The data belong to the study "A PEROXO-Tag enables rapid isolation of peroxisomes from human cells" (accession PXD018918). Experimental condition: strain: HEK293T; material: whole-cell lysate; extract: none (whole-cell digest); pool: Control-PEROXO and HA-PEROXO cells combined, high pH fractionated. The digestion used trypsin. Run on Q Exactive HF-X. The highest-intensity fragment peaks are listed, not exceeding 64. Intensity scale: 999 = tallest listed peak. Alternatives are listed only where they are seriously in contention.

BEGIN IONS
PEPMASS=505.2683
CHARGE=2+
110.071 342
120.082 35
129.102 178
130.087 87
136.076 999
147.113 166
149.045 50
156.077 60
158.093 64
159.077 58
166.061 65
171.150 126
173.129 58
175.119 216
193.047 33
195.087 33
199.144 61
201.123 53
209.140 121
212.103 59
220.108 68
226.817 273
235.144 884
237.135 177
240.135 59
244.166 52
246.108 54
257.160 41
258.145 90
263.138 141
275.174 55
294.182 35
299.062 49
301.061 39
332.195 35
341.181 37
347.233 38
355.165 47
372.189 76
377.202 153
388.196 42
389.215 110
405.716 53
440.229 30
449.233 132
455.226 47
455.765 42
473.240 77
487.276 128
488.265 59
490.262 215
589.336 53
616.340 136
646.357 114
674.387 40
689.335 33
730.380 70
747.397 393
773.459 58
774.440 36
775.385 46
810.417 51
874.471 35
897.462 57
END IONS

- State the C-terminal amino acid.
  It is lysine (K).

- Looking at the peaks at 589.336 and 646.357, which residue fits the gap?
  Measured gap 57.021 versus residue mass 57.021: a match to glycine (G).

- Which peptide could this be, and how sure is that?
  YVTGVTNQK
Conf.: 0.99

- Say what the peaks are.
  147.11 = y1 | 275.17 = y2 | 389.22 = y3 | 490.26 = y4 | 589.34 = y5 | 646.36 = y6 | 747.40 = y7 | 263.14 = b2 | 129.10 = y1-H2O | 130.09 = y1-NH3 | 257.16 = y2-H2O | 258.15 = y2-NH3 | 372.19 = y3-NH3 | 473.24 = y4-NH3 | 730.38 = y7-NH3 | 235.14 = a2 | 159.08 = internal TG | 173.13 = internal VT-CO | 201.12 = internal VT | 136.08 = immonium Y

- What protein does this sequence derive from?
  Angiomotin (AMOT, Q4VCS5), residues 132 to 140.

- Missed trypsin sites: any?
  Zero missed sites.